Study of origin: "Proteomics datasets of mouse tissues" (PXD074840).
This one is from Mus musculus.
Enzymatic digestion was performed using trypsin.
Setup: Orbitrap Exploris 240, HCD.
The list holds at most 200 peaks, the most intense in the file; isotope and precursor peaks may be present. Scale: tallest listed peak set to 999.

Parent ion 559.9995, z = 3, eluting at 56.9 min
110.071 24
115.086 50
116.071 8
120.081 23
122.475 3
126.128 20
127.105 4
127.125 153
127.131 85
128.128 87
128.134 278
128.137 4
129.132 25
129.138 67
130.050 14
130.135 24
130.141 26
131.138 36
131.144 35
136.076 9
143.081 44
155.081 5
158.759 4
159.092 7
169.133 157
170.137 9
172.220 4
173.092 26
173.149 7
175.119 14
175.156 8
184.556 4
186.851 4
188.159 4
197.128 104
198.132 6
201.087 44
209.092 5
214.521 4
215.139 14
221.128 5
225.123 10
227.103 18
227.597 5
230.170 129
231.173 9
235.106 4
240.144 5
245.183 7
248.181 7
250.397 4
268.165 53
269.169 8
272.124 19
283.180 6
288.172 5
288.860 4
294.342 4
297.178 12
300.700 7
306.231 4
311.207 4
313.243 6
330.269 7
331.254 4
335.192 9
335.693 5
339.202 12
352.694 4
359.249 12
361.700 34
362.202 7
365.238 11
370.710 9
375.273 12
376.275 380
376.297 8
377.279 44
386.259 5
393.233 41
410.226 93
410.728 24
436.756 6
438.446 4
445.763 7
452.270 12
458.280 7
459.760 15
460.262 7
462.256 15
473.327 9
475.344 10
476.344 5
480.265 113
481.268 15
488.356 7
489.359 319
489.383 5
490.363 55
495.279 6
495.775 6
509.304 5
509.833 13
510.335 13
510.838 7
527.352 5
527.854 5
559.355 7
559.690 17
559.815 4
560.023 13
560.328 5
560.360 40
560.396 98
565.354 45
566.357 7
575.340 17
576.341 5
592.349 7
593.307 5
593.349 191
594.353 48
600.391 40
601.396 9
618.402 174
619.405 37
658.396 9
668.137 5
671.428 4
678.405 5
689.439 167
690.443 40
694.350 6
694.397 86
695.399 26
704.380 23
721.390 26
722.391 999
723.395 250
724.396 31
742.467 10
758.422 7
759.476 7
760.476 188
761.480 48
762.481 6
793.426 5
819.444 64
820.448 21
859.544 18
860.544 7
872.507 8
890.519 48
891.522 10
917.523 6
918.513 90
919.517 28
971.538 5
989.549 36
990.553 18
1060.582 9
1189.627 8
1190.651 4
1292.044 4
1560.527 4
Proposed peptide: (+229.16)-YSLEPVAAELK(+229.16)
Reliability: firm
Chemical formula: C72[13C]8H130N14[15N]2O22
Monoisotopic mass: 1676.9755 Da
Precursor error: +0.7 ppm
Explained intensity: 86%
Cleavages seen: 10 of 10
From protein: Phosphoglycerate kinase 1 (Pgk1, P09411)
Taxon: Mus musculus
Precursor neutral mass: 1676.977 Da
Fragment annotation: int AA-CO 115.086 | reporter ion 126.128 | reporter ion 127.125 | reporter ion 127.131 | reporter ion 128.128 | reporter ion 128.134 | reporter ion 128.137 | reporter ion 129.132 | reporter ion 129.138 | reporter ion 130.135 | reporter ion 130.141 | reporter ion 131.138 | reporter ion 131.144 | Y immonium 136.076 | int AA 143.081 | int PV-CO 169.133 | int PV-CO iso1 170.137 | int AE-CO 173.092 | int PV 197.128 | int PV iso1 198.132 | int AE 201.087 | int EP-H2O 209.092 | int EP 227.103 | tag ion 230.170 | tag ion iso1 231.173 | y2++ 245.183 | int PVA 268.165 | int PVA iso1 269.169 | int AAE 272.124 | y3-H2O++ 300.700 | int PVAA 339.202 | y1-NH3 359.249 | a1 365.238 | y1 376.275 | y1 iso1 377.279 | b1 393.233 | a2 452.270 | b2-H2O 462.256 | b2 480.265 | b2 iso1 481.268 | y2 489.359 | y2 iso1 490.363 | a3 565.354 | a3 iso1 566.357 | b3-H2O 575.340 | b3-H2O iso1 576.341 | b3 593.349 | b3 iso1 594.353 | y3-H2O 600.391 | y3-H2O iso1 601.396 | y3 618.402 | y3 iso1 619.405 | y4-H2O 671.428 | y4 689.439 | y4 iso1 690.443 | a4 694.397 | a4 iso1 695.399 | b4-H2O 704.380 | b4 722.391 | b4 iso1 723.395 | b4 iso2 724.396 | y5-H2O 742.467 | y5 760.476 | y5 iso1 761.480 | y5 iso2 762.481 | b5 819.444 | b5 iso1 820.448 | y6 859.544 | y6 iso1 860.544 | a6 890.519 | a6 iso1 891.522 | b6 918.513 | b6 iso1 919.517 | b7-H2O 971.538 | b7 989.549 | b7 iso1 990.553 | b8 1060.582 | b9 1189.627